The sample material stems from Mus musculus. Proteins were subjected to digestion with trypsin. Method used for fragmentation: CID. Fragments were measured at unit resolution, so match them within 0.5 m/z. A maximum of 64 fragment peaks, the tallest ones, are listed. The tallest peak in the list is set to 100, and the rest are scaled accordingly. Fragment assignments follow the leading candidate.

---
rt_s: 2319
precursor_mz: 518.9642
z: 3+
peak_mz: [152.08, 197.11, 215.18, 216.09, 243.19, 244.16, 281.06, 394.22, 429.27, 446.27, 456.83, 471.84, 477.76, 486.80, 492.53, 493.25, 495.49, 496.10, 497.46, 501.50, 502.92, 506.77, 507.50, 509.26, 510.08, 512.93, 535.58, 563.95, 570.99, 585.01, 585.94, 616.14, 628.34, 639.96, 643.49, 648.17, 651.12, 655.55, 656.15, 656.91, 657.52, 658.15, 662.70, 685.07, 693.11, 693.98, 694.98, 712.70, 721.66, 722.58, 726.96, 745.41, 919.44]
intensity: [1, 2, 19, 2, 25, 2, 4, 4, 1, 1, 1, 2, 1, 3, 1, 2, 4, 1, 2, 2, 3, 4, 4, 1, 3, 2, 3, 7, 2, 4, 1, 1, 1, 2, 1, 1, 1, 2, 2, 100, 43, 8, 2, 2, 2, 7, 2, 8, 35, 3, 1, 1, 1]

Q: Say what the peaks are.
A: 215.18 = a2, 243.19 = b2, 394.22 = y4, 507.50 = y10^2, 563.95 = y11^2, 656.91 = y13^2, 693.11 = b14-H2O^2, 712.70 = y14-H2O^2, 721.66 = y14^2

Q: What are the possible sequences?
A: {"LEGELALADK(+6)DVAAK(+6)": "99%"}

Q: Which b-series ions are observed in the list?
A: b2.

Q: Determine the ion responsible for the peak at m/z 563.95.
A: The signal at m/z 563.95 corresponds to y11^2, namely the last 11 residues (LALADKDVAAK), charge 2+.

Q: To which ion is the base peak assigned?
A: The peak at m/z 656.91 is y13^2: the last 13 residues (GELALADKDVAAK), charge 2+.

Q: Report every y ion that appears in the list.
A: y4, y10, y11, y13 and y14.